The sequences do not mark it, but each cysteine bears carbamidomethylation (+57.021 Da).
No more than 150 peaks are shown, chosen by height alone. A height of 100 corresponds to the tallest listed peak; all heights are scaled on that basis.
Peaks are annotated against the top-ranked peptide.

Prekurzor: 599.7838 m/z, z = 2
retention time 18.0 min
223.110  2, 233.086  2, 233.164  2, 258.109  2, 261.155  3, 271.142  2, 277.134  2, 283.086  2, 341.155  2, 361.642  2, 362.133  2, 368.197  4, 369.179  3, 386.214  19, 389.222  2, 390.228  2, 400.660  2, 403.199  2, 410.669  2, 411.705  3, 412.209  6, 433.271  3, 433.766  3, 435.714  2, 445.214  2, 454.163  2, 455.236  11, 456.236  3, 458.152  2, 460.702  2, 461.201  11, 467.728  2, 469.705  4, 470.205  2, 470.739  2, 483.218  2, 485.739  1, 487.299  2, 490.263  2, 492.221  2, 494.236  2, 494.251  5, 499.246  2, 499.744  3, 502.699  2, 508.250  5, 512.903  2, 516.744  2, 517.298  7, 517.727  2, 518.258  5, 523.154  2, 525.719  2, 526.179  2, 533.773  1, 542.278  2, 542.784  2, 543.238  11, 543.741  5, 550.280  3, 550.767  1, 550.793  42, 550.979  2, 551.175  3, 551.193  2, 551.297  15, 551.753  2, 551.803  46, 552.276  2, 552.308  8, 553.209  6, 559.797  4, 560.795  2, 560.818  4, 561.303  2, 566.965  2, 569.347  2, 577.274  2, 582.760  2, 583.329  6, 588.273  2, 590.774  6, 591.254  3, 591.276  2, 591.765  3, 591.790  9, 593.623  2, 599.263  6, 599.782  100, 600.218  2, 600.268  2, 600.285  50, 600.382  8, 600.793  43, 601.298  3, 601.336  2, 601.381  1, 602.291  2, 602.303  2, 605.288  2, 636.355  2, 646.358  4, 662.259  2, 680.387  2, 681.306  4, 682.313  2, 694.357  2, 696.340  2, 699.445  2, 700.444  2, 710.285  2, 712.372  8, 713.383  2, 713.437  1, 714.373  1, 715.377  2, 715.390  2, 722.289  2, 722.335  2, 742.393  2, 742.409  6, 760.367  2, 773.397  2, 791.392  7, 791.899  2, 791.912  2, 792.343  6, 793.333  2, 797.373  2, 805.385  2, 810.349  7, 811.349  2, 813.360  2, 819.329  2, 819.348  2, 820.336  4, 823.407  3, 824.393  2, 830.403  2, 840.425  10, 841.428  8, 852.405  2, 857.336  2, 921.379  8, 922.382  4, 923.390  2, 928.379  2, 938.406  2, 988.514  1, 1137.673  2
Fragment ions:
386.214 → y3+
553.209 → y4+
681.306 → y5+
341.155 → y5++
810.349 → y6+
938.406 → y7+
469.705 → y7++
543.238 → y8++
261.155 → b2+
389.222 → b3+
518.258 → b4+
646.358 → b5+
813.360 → b6+
455.236 → y4-H3PO4+
583.329 → y5-H3PO4+
712.372 → y6-H3PO4+
792.343 → y6-H2O+
793.333 → y6-NH3+
840.425 → y7-H3PO4+
921.379 → y7-NH3+
460.702 → y7-H2O++
461.201 → y7-NH3++
494.251 → y8-H3PO4++
715.377 → b6-H3PO4+
233.164 → a2+
490.263 → a4+
550.793 → parent-H3PO4++
590.774 → parent-H2O++
599.782 → parent++
258.109 → internal QE
456.236 → y4-H3PO4+ isotope
470.205 → y7++ isotope
543.741 → y8++ isotope
591.276 → parent-H2O++ isotope
600.285 → parent++ isotope
682.313 → y5+ isotope
811.349 → y6+ isotope
841.428 → y7-H3PO4+ isotope
922.382 → y7-NH3+ isotope
923.390 → y7-NH3+ 2nd isotope
Assignment: LFQEKS(+79.97)PNR
Estimated confidence: secure, 99%
Mods: phosphorylation on S6; Mass error: -1.1 ppm; Intensity explained: 51%; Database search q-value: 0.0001; Protein: Probable ATP-dependent RNA helicase DHX40 (DHX40, Q8IX18); Residues: 192-200; Species: Homo sapiens

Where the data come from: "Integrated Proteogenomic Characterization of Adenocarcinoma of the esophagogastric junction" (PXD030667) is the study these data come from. Sample origin: Homo sapiens. Digestion: trypsin. Acquisition was done on autoflex.